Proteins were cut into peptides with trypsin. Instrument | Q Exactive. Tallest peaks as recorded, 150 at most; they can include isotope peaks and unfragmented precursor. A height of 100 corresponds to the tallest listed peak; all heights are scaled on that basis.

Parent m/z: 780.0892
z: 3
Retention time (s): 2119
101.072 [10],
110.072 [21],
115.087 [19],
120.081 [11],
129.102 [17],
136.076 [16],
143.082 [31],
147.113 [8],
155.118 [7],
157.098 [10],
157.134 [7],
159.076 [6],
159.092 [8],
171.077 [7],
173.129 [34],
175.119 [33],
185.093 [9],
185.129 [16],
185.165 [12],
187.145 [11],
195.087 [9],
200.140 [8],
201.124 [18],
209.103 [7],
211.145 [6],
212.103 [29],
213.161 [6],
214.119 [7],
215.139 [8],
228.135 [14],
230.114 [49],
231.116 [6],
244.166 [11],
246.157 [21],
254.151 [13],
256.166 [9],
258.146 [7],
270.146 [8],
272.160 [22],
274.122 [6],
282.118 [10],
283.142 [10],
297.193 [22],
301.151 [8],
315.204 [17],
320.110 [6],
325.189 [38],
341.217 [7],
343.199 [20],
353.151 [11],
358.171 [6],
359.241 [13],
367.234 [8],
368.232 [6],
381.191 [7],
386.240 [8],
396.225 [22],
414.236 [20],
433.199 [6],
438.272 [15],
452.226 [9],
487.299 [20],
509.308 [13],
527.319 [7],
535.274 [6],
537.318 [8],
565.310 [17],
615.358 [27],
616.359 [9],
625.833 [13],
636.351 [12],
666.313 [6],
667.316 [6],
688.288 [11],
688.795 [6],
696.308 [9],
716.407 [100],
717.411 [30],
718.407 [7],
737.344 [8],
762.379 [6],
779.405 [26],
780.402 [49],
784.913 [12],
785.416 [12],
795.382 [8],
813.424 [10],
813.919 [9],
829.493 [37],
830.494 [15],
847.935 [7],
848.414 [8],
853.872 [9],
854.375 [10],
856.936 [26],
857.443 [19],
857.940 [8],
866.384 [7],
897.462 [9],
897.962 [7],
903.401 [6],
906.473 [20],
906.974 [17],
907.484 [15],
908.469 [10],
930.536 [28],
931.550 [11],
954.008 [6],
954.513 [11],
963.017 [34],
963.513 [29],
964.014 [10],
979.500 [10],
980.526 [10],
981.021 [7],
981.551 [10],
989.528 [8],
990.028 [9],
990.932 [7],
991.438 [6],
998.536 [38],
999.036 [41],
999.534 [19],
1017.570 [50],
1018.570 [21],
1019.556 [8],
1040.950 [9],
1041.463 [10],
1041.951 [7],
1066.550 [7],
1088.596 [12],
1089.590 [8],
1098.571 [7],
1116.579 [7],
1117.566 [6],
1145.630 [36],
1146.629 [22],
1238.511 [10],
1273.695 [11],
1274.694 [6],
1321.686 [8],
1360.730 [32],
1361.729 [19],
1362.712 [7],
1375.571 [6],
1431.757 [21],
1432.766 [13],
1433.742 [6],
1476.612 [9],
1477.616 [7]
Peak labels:
Q immonium	101.072
H immonium	110.072
a2	115.087
b2	143.082
int IA-CO	157.134
int AS	159.076
int SI-CO	173.129
y1	175.119
int IA	185.129
int LV-CO	185.165
int TI-CO	187.145
int GH	195.087
int SI	201.124
int HA	209.103
b3-H2O	212.103
int LV	213.161
int TI	215.139
b3	230.114
b3 isotope	231.116
y2	246.157
int ASI-H2O	254.151
int ASI	272.160
int SGH	282.118
a4	315.204
b4-H2O	325.189
b4	343.199
int TQQ	358.171
y3	359.241
int VSGH	381.191
a5	386.240
b5-H2O	396.225
b5	414.236
y4	487.299
b6-H2O	509.308
b6	527.319
y5	615.358
y5 isotope	616.359
b14++	625.833
y6	716.407
y6 isotope	717.411
y15++	784.913
y15++ isotope	785.416
y16++	813.424
y16++ isotope	813.919
y7	829.493
y7 isotope	830.494
y17-H2O++	847.935
y17++	856.936
y17++ isotope	857.443
y17++ 2nd isotope	857.940
y18-H2O++	897.462
y18-H2O++ isotope	897.962
y18++	906.473
y18++ isotope	906.974
y18++ 2nd isotope	907.484
y8	930.536
y19-H2O++	954.008
y19-H2O++ isotope	954.513
y19++	963.017
y19++ isotope	963.513
y19++ 2nd isotope	964.014
y20-H2O++	989.528
y20-H2O++ isotope	990.028
y20++	998.536
y20++ isotope	999.036
y20++ 2nd isotope	999.534
y9	1017.570
y9 isotope	1018.570
y11	1145.630
y11 isotope	1146.629
y12	1273.695
y12 isotope	1274.694
b15	1321.686
y13	1360.730
y13 isotope	1361.729
y14	1431.757
y14 isotope	1432.766
Top hit: AASIALVSGHASQGASTITQQLAR
How sure: 99%
Mods: none
Elemental formula: C98H168N32O34
Monoisotopic mass: 2337.2401 Da
Precursor mass error: +2.4 ppm
Share of listed intensity explained: 68%
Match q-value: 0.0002
Measured neutral mass: 2337.246 Da